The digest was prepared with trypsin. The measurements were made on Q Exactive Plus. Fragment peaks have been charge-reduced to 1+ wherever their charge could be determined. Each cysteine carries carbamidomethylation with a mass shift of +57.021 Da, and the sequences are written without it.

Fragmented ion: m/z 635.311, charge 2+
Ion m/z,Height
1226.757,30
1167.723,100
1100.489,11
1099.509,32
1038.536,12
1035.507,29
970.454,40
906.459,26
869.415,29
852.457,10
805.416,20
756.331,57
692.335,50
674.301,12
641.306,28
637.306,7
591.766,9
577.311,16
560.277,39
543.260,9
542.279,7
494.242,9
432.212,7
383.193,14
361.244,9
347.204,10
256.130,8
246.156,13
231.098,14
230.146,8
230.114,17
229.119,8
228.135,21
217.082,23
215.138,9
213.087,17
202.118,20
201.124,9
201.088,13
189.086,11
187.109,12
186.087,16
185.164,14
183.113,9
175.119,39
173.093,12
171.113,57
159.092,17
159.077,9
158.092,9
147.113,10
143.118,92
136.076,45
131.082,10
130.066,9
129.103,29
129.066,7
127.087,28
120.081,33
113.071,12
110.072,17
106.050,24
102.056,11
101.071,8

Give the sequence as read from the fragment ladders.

The precursor m/z of 635.311 at charge 2+ translates to a neutral mass of 1268.607 Da.

y series, reading in from the C-terminus, initial value water plus a proton (19.018):
y1 175.119: +156.101 = R
y2 246.156: +71.037 = A
y3 347.204: +101.048 = T
y4 494.242: +147.038 = M(+15.99)
y5 641.306: +147.064 = F
y6 756.331: +115.025 = D
y7 869.415: +113.084 = L/I
y9 1099.509: +230.094 = perhaps E + T, or M + V (order unknown)
Final y -> MH+: 170.11 = perhaps A + V, or G + L/I (order unknown)

From these steps alone: {170.11}{230.094}LDFM[Oxidation]TAR. Leu and Ile weigh the same, so both are written L.

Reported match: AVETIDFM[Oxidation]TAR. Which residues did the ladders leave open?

Gap 170.11 -> AV (170.106)
Gap 230.094 -> ET (230.090)
Calculated mass 1268.607 Da; observed 1268.607 Da.

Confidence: 99%
Matched peaks: 175.119 (y1), 246.156 (y2), 347.204 (y3), 494.242 (y4), 641.306 (y5), 756.331 (y6), 869.415 (y7), 1099.509 (y9), 171.113 (b2), 158.092 (y1-NH3), 577.311 (y5-CH4SO), 692.335 (y6-CH4SO), 805.416 (y7-CH4SO), 1035.507 (y9-CH4SO), 383.193 (b4-H2O), 143.118 (a2), 102.056 (E immonium), 120.081 (F immonium)